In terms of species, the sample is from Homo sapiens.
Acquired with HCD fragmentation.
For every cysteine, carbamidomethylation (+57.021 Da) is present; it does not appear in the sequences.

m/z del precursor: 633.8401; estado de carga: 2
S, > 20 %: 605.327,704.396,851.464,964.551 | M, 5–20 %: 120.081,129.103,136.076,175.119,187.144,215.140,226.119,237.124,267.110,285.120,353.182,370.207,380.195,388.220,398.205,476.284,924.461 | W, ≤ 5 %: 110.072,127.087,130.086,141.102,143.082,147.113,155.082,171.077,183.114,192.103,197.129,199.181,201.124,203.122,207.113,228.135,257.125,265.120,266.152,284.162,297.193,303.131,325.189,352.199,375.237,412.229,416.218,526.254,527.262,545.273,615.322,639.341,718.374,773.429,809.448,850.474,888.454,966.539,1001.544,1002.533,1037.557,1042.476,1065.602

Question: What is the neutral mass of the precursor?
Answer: Neutral mass: 1265.666 Da; formula: (m/z − 1.00728) × 2.

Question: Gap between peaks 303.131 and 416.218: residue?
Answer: A residue mass of 113.084, that of leucine or isoleucine (L/I), matches the observed gap of 113.087.

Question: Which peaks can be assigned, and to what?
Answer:
120.081: immonium F
175.119: y1
183.114: int(SL-H2O)
187.144: int(TL-CO)
197.129: int(TL-H2O)
201.124: int(SL)
215.140: int(TL)
285.120: b4-H2O
303.131: b4
375.237: y3
388.220: a5
398.205: b5-H2O
416.218: b5
476.284: y4
545.273: b6-H2O
605.327: y5
704.396: y6
851.464: y7
964.551: y8
1065.602: y9

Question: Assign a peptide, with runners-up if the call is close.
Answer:
#1 GGSTLFVETSLR (very high)

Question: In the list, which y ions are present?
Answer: y1, y3, y4, y5, y6, y7, y8 and y9.

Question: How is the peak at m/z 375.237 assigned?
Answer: The signal at m/z 375.237 is annotated y3: the last 3 residues (SLR), charge 1+.

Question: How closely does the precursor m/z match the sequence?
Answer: Expected m/z 633.8381; deviation +3.2 ppm.